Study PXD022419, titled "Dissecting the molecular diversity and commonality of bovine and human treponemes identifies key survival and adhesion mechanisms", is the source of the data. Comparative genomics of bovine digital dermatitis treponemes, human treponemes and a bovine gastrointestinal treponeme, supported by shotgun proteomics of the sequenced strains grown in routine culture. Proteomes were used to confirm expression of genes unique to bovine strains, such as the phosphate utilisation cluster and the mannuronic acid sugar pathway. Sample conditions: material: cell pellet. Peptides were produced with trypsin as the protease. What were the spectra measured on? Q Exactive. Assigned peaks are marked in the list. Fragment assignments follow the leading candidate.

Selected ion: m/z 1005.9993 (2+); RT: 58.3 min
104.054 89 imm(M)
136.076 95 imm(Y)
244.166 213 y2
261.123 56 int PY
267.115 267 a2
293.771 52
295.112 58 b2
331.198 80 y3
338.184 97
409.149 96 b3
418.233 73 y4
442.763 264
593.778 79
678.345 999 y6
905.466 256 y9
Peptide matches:
1. MYNPSTGELLGAVPYSSPK, probability 90%
Mods: none
Chemical formula: C90H139N21O29S
Backbone bonds with an ion: 7 of 18
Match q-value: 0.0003
Source protein: Lipoprotein (HMPREF9195_00177, A0AA87TG25)
Protein positions: 268-286
Precursor neutral mass: 2009.984 Da
Order taken from the database: M1-Y2, P4-L10, G11-V13, P14-Y15, P18-K19